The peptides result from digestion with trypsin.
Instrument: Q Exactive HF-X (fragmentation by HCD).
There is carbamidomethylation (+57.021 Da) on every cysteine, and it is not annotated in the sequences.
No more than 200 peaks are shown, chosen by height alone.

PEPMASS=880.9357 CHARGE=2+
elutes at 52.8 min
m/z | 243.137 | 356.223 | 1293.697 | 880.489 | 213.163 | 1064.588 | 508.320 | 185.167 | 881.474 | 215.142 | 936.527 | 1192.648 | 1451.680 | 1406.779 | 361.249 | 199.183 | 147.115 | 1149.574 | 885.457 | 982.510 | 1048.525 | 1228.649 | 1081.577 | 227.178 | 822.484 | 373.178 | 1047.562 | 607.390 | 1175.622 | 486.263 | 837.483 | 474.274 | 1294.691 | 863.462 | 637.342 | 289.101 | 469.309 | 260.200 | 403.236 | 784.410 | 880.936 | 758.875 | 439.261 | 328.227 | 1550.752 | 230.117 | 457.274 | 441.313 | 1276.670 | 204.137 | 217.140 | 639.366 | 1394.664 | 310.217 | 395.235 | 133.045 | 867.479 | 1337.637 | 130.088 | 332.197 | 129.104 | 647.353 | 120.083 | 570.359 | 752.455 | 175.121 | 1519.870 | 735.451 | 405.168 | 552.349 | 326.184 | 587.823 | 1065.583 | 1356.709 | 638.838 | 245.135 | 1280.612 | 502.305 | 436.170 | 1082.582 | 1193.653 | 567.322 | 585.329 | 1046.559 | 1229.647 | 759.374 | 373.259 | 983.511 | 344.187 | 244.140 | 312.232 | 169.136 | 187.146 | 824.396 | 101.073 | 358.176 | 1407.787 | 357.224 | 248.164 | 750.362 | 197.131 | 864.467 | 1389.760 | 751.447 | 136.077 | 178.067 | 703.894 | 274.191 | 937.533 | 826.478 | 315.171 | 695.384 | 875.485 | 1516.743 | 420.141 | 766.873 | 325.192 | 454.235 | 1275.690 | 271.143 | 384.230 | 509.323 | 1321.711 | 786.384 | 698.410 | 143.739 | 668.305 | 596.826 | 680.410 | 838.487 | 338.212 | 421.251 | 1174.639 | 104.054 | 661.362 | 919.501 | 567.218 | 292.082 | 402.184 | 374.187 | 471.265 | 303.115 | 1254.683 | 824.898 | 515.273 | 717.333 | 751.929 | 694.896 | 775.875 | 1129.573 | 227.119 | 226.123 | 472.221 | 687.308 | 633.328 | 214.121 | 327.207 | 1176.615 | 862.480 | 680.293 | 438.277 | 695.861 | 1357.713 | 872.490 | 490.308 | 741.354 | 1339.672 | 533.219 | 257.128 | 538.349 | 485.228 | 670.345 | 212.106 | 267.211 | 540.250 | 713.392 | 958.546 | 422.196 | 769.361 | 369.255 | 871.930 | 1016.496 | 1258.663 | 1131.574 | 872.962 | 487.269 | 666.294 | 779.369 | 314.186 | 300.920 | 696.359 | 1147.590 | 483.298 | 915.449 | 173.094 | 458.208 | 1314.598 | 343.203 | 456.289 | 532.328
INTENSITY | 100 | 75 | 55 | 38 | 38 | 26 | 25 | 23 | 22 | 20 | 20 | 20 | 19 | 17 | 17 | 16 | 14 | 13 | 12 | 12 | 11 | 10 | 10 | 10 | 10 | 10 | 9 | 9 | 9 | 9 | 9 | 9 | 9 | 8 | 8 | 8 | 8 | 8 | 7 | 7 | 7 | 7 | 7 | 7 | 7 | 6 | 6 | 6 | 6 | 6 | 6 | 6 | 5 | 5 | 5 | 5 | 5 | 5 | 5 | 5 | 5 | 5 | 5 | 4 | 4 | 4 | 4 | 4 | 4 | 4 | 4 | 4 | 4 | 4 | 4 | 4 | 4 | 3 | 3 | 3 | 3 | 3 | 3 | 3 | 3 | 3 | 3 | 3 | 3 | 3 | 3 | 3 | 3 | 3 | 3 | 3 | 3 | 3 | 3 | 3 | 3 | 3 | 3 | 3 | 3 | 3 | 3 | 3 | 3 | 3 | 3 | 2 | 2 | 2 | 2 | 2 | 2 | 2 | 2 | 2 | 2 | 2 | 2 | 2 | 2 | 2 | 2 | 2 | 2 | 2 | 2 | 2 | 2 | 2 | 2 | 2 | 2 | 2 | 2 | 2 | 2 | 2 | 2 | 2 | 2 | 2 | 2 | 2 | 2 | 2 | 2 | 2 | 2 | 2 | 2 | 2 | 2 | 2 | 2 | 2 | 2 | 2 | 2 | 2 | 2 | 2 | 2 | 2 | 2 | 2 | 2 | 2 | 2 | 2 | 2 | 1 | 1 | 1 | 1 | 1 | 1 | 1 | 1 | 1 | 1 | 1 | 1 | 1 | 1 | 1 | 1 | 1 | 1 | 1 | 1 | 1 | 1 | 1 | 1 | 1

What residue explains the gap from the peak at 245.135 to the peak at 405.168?
Here the gap is 160.033, a match for cysteine (C) with carbamidomethylation with its residue mass of 160.031.

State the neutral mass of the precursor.
1759.857 Da, where the mass equals 2 times (m/z − 1.00728).

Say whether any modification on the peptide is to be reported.
No modification to report.

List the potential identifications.
* IMCQFVDDIHEVVR (prob. 99%)

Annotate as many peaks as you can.
101.073: immonium Q
104.054: immonium M
120.083: immonium F
133.045: immonium C(cam)
175.121: y(1)
217.140: a(2)
245.135: b(2)
274.191: y(2)
373.259: y(3)
405.168: b(3)
502.305: y(4)
639.366: y(5)
670.345: y(11)-NH3^2
680.293: b(5)
750.362: y(12)-NH3^2
752.455: y(6)
758.875: y(12)^2
759.374: y(12)^2+i
779.369: b(6)
824.396: y(13)^2
824.898: y(13)^2+i
867.479: y(7)
871.930: prec-H2O^2
880.936: prec^2
982.510: y(8)
983.511: y(8)+i
1081.577: y(9)
1082.582: y(9)+i
1228.649: y(10)
1229.647: y(10)+i
1339.672: y(11)-NH3
1356.709: y(11)
1357.713: y(11)+i
1516.743: y(12)
Likely co-fragmented peptide: IEIITQQNSQVFTIK (2+), giving y(1) 147.115, b(2) 243.137, y(2) 260.200, b(3) 356.223, y(3) 361.249, b(4) 469.309, y(4) 508.320, b(5) 570.359, y(5) 607.390, y(6) 735.451, y(7) 822.484, b(7) 826.478, y(8) 936.527, y(9) 1064.588, y(10) 1192.648, b(11) 1254.683, y(11) 1293.697, y(12) 1406.779, y(13) 1519.870